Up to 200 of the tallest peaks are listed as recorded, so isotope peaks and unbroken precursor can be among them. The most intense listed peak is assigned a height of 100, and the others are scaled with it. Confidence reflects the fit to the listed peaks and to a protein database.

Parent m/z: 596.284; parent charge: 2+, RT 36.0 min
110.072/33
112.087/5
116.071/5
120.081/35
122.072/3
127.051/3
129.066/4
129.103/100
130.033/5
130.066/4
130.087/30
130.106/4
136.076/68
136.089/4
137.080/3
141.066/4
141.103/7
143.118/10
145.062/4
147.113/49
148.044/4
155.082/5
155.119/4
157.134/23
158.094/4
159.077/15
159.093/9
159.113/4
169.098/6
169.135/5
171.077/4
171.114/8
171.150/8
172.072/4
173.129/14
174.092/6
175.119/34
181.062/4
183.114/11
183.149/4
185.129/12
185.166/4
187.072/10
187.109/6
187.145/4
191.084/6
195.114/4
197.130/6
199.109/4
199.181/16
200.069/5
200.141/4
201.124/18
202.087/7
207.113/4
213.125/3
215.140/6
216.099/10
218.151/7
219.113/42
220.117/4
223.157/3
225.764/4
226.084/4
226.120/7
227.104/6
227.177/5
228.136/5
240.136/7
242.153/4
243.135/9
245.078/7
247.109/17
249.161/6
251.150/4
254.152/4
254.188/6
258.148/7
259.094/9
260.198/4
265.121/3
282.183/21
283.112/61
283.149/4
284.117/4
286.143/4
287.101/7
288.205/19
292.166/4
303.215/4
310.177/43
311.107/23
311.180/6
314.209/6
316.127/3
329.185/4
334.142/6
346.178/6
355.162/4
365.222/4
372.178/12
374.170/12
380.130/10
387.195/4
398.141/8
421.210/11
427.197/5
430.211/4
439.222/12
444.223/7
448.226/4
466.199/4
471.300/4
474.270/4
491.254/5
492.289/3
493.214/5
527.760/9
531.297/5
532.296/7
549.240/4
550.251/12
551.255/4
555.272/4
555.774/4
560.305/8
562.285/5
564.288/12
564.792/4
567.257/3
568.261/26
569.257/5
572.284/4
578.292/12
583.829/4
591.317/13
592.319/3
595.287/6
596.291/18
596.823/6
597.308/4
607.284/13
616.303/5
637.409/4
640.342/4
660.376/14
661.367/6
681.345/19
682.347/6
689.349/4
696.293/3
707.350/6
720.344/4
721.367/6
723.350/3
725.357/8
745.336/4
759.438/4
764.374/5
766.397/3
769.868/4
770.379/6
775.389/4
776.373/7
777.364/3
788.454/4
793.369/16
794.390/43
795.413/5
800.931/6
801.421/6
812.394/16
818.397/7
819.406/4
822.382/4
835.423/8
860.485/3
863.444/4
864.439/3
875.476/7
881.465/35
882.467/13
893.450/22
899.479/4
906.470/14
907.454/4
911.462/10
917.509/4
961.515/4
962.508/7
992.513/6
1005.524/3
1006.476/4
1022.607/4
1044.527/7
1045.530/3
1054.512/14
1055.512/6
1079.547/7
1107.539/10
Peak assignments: 147.113 = y1 +K; 310.177 = y2 +Y; 439.222 = y3 +E; 568.261 = y4 +E; 681.345 = y5 +I; 881.465 = y7 +SL; 1044.527 = y8 +Y; 311.107 = b2 +M(+15.99)Y; 398.141 = b3 +S; 129.103 = y1-H2O; 130.087 = y1-NH3; 292.166 = y2-H2O; 421.210 = y3-H2O; 550.251 = y4-H2O; 863.444 = y7-H2O; 247.109 = b2-CH4SO; 334.142 = b3-CH4SO; 380.130 = b3-H2O; 493.214 = b4-H2O; 689.349 = b6-CH4SO; 818.397 = b7-CH4SO; 283.112 = a2; 564.288 = p-CH4SO++; 314.209 = int(SLI); 372.178 = int(IEE); 136.076 = Imm-Y; 137.080 = Imm-Y iso1; 284.117 = a2 iso1; 311.180 = y2 iso1; 551.255 = y4-H2O iso1; 564.792 = p-CH4SO++ iso1; 682.347 = y5 iso1; 819.406 = b7-CH4SO iso1; 882.467 = y7 iso1; 1045.530 = y8 iso1
Top hit: M(+15.99)YSLIEEYK
Probability correct: 99%
Formula: C54H82N10O18S
Bonds covered: 8 of 8

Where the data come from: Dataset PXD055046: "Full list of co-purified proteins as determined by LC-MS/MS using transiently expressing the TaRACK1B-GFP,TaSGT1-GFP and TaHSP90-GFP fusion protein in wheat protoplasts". The analysed material came from Triticum aestivum. Experimental condition: material: protoplasts; genotype: transient expression of TaSGT1-GFP; treatment: bait TaSGT1-GFP; time: 16 h after transfection; extract: immunoprecipitation eluate. The protease used was trypsin. The peptide ions were fragmented by HCD.